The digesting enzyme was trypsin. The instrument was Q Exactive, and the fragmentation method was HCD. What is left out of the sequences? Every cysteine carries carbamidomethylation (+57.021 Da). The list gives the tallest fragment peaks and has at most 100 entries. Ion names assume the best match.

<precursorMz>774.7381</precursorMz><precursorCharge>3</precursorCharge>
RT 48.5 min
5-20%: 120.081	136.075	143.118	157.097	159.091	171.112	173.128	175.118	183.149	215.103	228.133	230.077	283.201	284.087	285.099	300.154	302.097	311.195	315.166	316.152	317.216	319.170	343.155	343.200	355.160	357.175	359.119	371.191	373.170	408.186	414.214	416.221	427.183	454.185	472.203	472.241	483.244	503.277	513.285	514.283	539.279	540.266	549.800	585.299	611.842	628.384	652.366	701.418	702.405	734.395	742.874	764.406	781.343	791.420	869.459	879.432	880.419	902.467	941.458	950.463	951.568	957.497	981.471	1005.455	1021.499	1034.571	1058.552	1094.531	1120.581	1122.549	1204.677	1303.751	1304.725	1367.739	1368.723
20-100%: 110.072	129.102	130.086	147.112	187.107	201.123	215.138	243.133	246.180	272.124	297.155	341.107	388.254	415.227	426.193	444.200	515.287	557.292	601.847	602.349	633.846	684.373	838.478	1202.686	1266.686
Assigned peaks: 110.072: imm. H, 129.102: y1-H2O, 130.086: y1-NH3, 147.112: y1, 215.138: a2, 228.133: internal-GIG, 230.077: internal-GDG, 243.133: b2, 246.180: y2, 272.124: internal-GVD, 284.087: internal-EGD-H2O, 300.154: b3, 302.097: internal-EGD, 316.152: internal-DVT, 317.216: y3, 357.175: internal-VDAA, 359.119: internal-EGDG, 371.191: internal-GVDV, 388.254: y4, 454.185: b5-H2O, 472.203: b5, 503.277: y5, 549.800: y10²⁺, 601.847: y12-CH4SO²⁺, 602.349: y6, 633.846: y12²⁺, 652.366: y13-CH4SO²⁺, 684.373: y13²⁺, 701.418: y7, 791.420: y15²⁺, 838.478: y8, 869.459: y17²⁺, 951.568: y9, 1202.686: y12-CH4SO, 1266.686: y12, 1367.739: y13
Ranked matches: {"IEGDGIGVDVTPAM(ox)IHVVDAAVK": "confident, 99%"}
Formula: C101H168N26O34S
Theoretical neutral mass: 2321.1937 Da
Matched intensity: 53%
Bonds covered: 17 of 22
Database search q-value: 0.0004
Cleavage: one end was not made by the enzyme
Stretches of unproven order: I1-E2, D4-G5, G7-V8, D9-V10, P12-A13